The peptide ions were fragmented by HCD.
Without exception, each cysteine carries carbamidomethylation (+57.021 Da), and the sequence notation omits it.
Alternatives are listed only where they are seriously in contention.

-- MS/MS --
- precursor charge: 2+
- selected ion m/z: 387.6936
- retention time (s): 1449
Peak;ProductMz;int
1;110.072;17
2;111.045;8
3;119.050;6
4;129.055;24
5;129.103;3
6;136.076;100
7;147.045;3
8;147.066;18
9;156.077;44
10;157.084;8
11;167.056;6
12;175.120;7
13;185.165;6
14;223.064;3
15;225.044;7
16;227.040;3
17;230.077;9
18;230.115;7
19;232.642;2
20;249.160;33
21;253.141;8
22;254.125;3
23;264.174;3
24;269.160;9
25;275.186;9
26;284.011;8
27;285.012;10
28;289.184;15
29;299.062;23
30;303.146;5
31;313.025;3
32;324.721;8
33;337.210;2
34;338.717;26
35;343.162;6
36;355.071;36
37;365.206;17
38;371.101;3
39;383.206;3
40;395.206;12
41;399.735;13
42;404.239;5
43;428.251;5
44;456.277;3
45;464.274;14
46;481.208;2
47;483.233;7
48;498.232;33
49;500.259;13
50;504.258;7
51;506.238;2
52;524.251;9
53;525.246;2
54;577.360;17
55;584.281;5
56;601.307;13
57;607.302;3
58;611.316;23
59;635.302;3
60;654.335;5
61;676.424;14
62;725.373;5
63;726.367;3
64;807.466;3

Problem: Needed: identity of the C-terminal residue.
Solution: Histidine, i.e. H.

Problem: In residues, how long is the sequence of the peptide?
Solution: 6 amino acid residues.

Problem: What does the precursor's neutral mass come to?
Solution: The calculation (m/z − 1.00728) × 2 returns 773.373 Da.

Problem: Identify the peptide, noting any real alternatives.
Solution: YLDNIH - fairly high, 95%

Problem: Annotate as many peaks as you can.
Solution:
| m/z | ion |
|---|---|
| 110.072 | imm(H) |
| 136.076 | imm(Y) |
| 156.077 | y1 |
| 249.160 | a2 |
| 269.160 | y2 |
| 343.162 | internal LDN |
| 383.206 | y3 |
| 481.208 | y4-NH3 |
| 498.232 | y4 |
| 611.316 | y5 |

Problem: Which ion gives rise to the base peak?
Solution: Assignment for m/z 136.076: imm(Y), i.e. the immonium ion of tyrosine.

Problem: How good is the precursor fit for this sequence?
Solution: The deviation from the calculated m/z of 387.6927 is +2.4 ppm.

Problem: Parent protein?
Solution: UBX domain-containing protein 6 (UBXN6, Q9BZV1), residues 181 to 186; it is shared, with other genes numbering 1.

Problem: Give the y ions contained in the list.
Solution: y1, y2, y3, y4 and y5.